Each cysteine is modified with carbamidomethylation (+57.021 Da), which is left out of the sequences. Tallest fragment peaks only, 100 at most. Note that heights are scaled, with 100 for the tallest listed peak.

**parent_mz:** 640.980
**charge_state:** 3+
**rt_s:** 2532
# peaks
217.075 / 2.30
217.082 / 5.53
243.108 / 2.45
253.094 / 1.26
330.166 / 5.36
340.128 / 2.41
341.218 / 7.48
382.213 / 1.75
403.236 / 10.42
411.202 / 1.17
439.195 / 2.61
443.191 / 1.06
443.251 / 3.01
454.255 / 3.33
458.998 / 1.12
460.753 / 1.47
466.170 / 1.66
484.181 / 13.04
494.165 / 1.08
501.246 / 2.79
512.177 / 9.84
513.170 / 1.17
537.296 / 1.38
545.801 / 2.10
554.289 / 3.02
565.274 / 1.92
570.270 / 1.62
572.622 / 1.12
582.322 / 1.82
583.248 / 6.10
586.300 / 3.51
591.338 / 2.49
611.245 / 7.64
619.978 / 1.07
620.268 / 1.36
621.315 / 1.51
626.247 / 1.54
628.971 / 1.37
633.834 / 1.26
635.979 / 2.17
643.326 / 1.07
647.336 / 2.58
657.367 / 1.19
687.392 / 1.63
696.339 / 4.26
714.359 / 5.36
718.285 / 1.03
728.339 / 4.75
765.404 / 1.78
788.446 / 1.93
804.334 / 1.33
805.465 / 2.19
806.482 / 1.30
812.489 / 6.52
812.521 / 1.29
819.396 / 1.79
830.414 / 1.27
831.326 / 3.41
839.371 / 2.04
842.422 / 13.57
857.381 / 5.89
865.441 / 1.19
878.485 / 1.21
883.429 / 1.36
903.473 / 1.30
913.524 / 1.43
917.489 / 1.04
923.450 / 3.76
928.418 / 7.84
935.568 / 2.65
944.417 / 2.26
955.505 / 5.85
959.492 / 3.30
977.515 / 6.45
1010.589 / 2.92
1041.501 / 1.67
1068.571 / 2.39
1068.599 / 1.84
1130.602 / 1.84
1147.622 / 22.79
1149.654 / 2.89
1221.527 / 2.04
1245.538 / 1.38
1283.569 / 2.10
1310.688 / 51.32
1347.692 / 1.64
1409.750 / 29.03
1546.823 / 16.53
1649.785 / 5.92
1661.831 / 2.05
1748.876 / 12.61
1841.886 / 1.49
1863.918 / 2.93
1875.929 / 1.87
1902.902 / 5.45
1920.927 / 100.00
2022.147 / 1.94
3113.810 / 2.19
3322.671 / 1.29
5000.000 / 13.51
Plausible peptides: {"GDSDHVYGLGDTIYRPR": "high, 99%"}
Elemental formula: C83H125N25O28; Calculated monoisotopic mass: 1919.9126 Da; Explained intensity: 67%; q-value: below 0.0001; Measured neutral mass: 1919.918 Da
Fragment matches: [(217.082, "int DT"), (253.094, "int DH"), (330.166, "int DTI"), (340.128, "int SDH"), (403.236, "y(6)++"), (439.195, "int SDHV"), (460.753, "y(7)++"), (484.181, "a(5)"), (494.165, "b(5)-H2O"), (512.177, "b(5)"), (537.296, "y(9)-NH3++"), (545.801, "y(9)++"), (583.248, "a(6)"), (591.338, "y(4)"), (611.245, "b(6)"), (647.336, "y(11)-NH3++"), (687.392, "y(5)-NH3"), (765.404, "y(13)-NH3++"), (788.446, "y(6)-NH3"), (805.465, "y(6)"), (831.326, "b(8)"), (903.473, "y(7)-NH3"), (923.450, "y(16)-H2O++"), (944.417, "b(9)"), (959.492, "y(8)-H2O"), (977.515, "y(8)"), (1130.602, "y(10)-NH3"), (1147.622, "y(10)"), (1310.688, "y(11)"), (1409.750, "y(12)"), (1546.823, "y(13)"), (1649.785, "b(15)"), (1661.831, "y(14)"), (1748.876, "y(15)"), (1863.918, "y(16)"), (1920.927, "precursor")]

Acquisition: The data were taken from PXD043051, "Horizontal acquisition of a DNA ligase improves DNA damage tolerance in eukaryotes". Organism of origin: Adineta vaga. Recorded for this sample: material: whole animal soluble protein extract. Digestion protease: trypsin. Acquired on timsTOF Pro.